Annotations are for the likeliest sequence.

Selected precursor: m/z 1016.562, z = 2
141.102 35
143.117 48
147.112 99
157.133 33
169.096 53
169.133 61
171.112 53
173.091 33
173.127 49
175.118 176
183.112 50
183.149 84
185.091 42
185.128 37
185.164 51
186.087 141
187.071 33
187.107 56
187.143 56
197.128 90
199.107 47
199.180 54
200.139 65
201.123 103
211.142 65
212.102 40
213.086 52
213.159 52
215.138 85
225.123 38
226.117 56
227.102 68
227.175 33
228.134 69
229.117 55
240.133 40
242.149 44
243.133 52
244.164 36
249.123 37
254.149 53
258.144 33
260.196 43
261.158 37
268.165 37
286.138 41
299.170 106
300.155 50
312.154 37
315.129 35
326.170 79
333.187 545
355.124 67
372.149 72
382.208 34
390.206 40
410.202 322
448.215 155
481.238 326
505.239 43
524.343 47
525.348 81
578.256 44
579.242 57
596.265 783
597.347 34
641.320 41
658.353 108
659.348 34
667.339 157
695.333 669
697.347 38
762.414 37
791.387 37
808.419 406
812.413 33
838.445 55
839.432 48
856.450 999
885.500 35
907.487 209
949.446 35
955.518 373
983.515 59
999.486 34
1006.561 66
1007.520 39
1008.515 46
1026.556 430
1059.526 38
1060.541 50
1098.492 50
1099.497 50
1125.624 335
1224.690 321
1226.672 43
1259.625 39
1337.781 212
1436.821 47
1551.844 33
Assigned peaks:
175.118  y1
333.187  y3
448.215  y4
658.353  y6
856.450  y8
955.518  y9
1026.556  y10
1125.624  y11
1224.690  y12
1337.781  y13
225.123  b2
410.202  b4
481.238  b5
596.265  b6
695.333  b7
808.419  b8
907.487  b9
1006.561  b10
641.320  y6-NH3
838.445  y8-H2O
578.256  b6-H2O
579.242  b6-NH3
791.387  b8-NH3
197.128  a2
254.149  a3
382.208  a4
667.339  a7
143.117  LG-CO internal
171.112  LG internal
183.149  PI-CO internal
185.164  VI-CO internal
186.087  GQ internal
187.071  AD internal
199.107  PT internal
201.123  ID-CO internal
211.142  PI internal
213.159  VI internal
229.117  ID internal
268.165  AVP internal
286.138  ADV internal
299.170  LGQ internal
315.129  QAD internal
326.170  PID internal
372.149  GQAD internal
Best hit: [Gln->pyro-Glu]-QLGQADVIVVAVPTPIDSAR, 99%
Calculated mass: 2031.1001 Da; Explained intensity: 76%; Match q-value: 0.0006; Observed mass: 2031.109 Da

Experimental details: enzyme=trypsin. Instrument: Q Exactive Plus; fragmentation: HCD.